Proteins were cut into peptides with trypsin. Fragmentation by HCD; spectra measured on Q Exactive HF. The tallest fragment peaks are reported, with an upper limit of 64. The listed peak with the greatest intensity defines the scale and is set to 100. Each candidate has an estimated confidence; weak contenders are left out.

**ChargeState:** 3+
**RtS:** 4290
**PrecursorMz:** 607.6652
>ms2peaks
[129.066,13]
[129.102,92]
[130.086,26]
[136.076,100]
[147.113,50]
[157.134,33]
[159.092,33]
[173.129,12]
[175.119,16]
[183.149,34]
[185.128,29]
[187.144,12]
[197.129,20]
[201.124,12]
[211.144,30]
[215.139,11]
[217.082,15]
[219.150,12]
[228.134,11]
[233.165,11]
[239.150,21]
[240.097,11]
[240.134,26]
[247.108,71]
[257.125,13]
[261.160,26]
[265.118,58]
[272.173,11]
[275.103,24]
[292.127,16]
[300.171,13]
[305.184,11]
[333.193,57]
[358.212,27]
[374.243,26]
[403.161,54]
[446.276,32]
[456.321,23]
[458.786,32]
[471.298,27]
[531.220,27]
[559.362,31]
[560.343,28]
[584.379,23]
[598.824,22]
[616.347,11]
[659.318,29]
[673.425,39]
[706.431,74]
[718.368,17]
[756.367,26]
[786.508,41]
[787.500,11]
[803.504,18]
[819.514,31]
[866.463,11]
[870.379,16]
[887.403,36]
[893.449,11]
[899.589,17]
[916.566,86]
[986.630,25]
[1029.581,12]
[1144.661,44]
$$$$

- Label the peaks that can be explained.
  129.102 (y1-H2O), 130.086 (y1-NH3), 136.076 (Y immonium), 147.113 (y1), 159.092 (W immonium), 183.149 (int PL-CO), 211.144 (int PL), 233.165 (int LF-CO), 257.125 (int QQ), 261.160 (int LF), 265.118 (a2), 275.103 (b2-H2O), 292.127 (int YQ), 300.171 (int LW), 333.193 (y2), 358.212 (int PLF), 374.243 (int LFL), 403.161 (b3-H2O), 446.276 (y3), 458.786 (y7++), 471.298 (int PLFL), 531.220 (b4-H2O), 559.362 (y4), 584.379 (int PLFLL), 659.318 (b5-H2O), 706.431 (y5), 756.367 (b6-H2O), 819.514 (y6), 887.403 (b7-H2O), 916.566 (y7), 1144.661 (y9)

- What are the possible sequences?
  EYQQKPMPLFLLWK
Reliability: 0.99
Further peaks fit a co-eluting peptide: AGVSLLIAALSAK [z=2] - 129.066 (b2), 228.134 (b3), 305.184 (y3), 560.343 (y6), 673.425 (y7), 786.508 (y8), 899.589 (y9), 986.630 (y10)